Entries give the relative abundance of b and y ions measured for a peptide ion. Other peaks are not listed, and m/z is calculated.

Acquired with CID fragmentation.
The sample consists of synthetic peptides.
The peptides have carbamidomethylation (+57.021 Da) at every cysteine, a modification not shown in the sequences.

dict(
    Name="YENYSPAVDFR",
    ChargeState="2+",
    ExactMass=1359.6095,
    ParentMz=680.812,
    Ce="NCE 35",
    ions=[(293.113,180,"b2"),(322.187,160,"y2"),(407.156,140,"b3"),(437.214,260,"y3"),(534.759,50,"y9²⁺"),(536.283,40,"y4"),(570.219,250,"b4"),(599.280,10,"y10²⁺"),(607.320,20,"y5"),(657.251,310,"b5"),(704.373,999,"y6"),(754.304,10,"b6"),(791.405,739,"y7"),(825.341,20,"b7"),(924.410,120,"b8"),(954.468,200,"y8"),(1039.437,130,"b9"),(1068.511,470,"y9"),(1186.505,20,"b10")]
)

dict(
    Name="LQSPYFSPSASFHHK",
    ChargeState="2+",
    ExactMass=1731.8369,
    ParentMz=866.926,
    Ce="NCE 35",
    ions=[(284.172,20,"y2"),(329.182,30,"b3"),(421.231,30,"y3"),(455.730,30,"y8²⁺"),(499.246,20,"y9²⁺"),(568.299,50,"y4"),(572.780,40,"y10²⁺"),(589.298,20,"b5"),(654.312,50,"y11²⁺"),(655.331,80,"y5"),(702.838,759,"y12²⁺"),(726.368,40,"y6"),(736.366,70,"b6"),(746.354,999,"y13²⁺"),(793.873,110,"b14²⁺"),(810.384,40,"y14²⁺"),(813.400,230,"y7"),(823.398,110,"b7"),(910.453,430,"y8"),(997.485,400,"y9"),(1078.520,30,"b10"),(1144.553,180,"y10"),(1165.552,10,"b11"),(1307.617,40,"y11"),(1312.621,20,"b12"),(1404.670,210,"y12"),(1449.680,80,"b13"),(1491.702,110,"y13"),(1586.739,10,"b14")]
)

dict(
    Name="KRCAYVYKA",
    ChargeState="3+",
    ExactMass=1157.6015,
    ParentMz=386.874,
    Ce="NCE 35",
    ions=[(218.150,20,"y2"),(240.644,10,"y4²⁺"),(258.639,10,"b4²⁺"),(322.176,10,"y5²⁺"),(340.171,50,"b5²⁺"),(357.695,90,"y6²⁺"),(381.213,999,"y3"),(471.237,110,"b7²⁺"),(480.282,110,"y4"),(515.761,40,"y8²⁺"),(516.271,20,"b4"),(535.284,170,"b8²⁺"),(643.345,20,"y5"),(778.403,10,"b6")]
)

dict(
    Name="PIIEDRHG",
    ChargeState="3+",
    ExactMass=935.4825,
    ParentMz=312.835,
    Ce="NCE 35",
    ions=[(185.103,130,"y3²⁺"),(211.144,120,"b2"),(213.098,20,"y2"),(242.617,929,"y4²⁺"),(307.138,110,"y5²⁺"),(324.228,40,"b3"),(362.703,50,"b6²⁺"),(363.680,999,"y6²⁺"),(369.199,60,"y3"),(420.222,639,"y7²⁺"),(431.233,80,"b7²⁺"),(453.271,130,"b4"),(484.226,110,"y4"),(568.298,20,"b5"),(613.269,80,"y5")]
)

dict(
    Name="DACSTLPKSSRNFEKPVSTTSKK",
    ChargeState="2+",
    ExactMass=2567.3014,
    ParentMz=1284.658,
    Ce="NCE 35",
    ions=[(463.287,20,"y4"),(564.335,30,"y5"),(648.266,20,"b6"),(651.367,90,"y6"),(683.372,20,"y12²⁺"),(847.488,350,"y8"),(848.455,60,"y15²⁺"),(861.417,20,"b15²⁺"),(959.478,60,"b17²⁺"),(960.445,30,"b9"),(961.029,200,"y17²⁺"),(975.583,220,"y9"),(1002.994,10,"b18²⁺"),(1017.571,60,"y18²⁺"),(1047.478,20,"b10"),(1053.518,30,"b19²⁺"),(1068.095,40,"y19²⁺"),(1104.626,110,"y10"),(1111.611,50,"y20²⁺"),(1147.558,120,"b21²⁺"),(1191.626,60,"y21²⁺"),(1203.579,120,"b11"),(1211.605,969,"b22²⁺"),(1227.145,999,"y22²⁺"),(1251.694,150,"y11"),(1317.622,40,"b12"),(1365.737,40,"y12"),(1464.690,40,"b13"),(1521.838,20,"y13"),(1593.733,280,"b14"),(1608.870,40,"y14"),(1695.902,70,"y15"),(1721.828,470,"b15"),(1823.997,10,"y16"),(1917.949,100,"b17"),(1921.050,160,"y17")]
)

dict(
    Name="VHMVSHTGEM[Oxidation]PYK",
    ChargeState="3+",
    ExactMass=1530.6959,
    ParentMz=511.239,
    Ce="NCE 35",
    ions=[(237.135,340,"b2"),(346.171,80,"b6²⁺"),(368.175,80,"b3"),(396.695,50,"b7²⁺"),(407.229,30,"y3"),(421.192,50,"y7²⁺"),(467.243,20,"b4"),(489.721,490,"y8²⁺"),(533.237,40,"y9²⁺"),(554.264,60,"y4"),(563.244,50,"b10²⁺"),(582.771,60,"y10²⁺"),(648.292,999,"y11²⁺"),(683.307,20,"y5"),(691.334,30,"b6"),(693.302,50,"b12²⁺"),(716.821,50,"y12²⁺"),(740.328,100,"y6"),(841.376,90,"y7")]
)

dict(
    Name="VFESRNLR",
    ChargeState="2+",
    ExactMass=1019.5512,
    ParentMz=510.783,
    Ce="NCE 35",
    ions=[(175.119,180,"y1"),(247.144,120,"b2"),(279.677,20,"y4²⁺"),(288.203,50,"y2"),(323.193,999,"y5²⁺"),(367.185,10,"b6²⁺"),(376.187,30,"b3"),(387.714,80,"y6²⁺"),(402.246,120,"y3"),(423.727,10,"b7²⁺"),(461.249,130,"y7²⁺"),(619.320,50,"b5"),(645.379,30,"y5"),(733.363,90,"b6"),(774.422,40,"y6"),(846.447,170,"b7")]
)

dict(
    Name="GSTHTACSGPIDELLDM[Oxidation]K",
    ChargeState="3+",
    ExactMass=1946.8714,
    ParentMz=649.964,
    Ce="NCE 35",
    ions=[(242.611,10,"b5²⁺"),(294.148,220,"y2"),(358.145,40,"b7²⁺"),(383.167,40,"b4"),(401.661,20,"b8²⁺"),(409.175,839,"y3"),(430.172,70,"b9²⁺"),(440.210,50,"y7²⁺"),(478.698,80,"b10²⁺"),(484.215,30,"b5"),(496.752,10,"y8²⁺"),(522.259,709,"y4"),(535.240,470,"b11²⁺"),(545.278,839,"y9²⁺"),(555.252,70,"b6"),(573.789,230,"y10²⁺"),(592.754,480,"b12²⁺"),(617.305,130,"y11²⁺"),(635.343,320,"y5"),(657.275,90,"b13²⁺"),(697.321,60,"y12²⁺"),(713.817,709,"b14²⁺"),(715.283,220,"b7"),(732.839,30,"y13²⁺"),(764.386,270,"y6"),(770.359,999,"b15²⁺"),(783.363,40,"y14²⁺"),(802.315,110,"b8"),(827.872,290,"b16²⁺"),(859.336,410,"b9"),(879.413,769,"y7"),(901.390,190,"b17²⁺"),(902.416,60,"y16²⁺"),(992.497,90,"y8"),(1069.473,80,"b11"),(1089.550,140,"y9"),(1146.571,20,"y10"),(1184.500,20,"b12"),(1233.603,10,"y11")]
)

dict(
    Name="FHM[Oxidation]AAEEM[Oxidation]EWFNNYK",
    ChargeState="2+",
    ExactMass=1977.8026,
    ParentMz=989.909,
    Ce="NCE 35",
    ions=[(285.135,400,"b2"),(310.176,67,"y2"),(424.219,133,"y3"),(432.170,200,"b3"),(503.207,333,"b4"),(538.262,400,"y4"),(574.244,466,"b5"),(638.769,133,"y9²⁺"),(685.330,999,"y5"),(703.287,400,"b6"),(832.329,999,"b7"),(835.324,133,"b13²⁺"),(847.845,200,"y13²⁺"),(871.410,599,"y6"),(916.374,400,"y14²⁺"),(979.365,200,"b8"),(1000.452,200,"y7"),(1108.407,599,"b9"),(1147.488,533,"y8"),(1276.530,733,"y9"),(1294.487,466,"b10"),(1405.573,866,"y10"),(1441.555,533,"b11"),(1476.610,533,"y11"),(1547.647,666,"y12"),(1555.598,200,"b12"),(1669.641,67,"b13"),(1694.682,666,"y13")]
)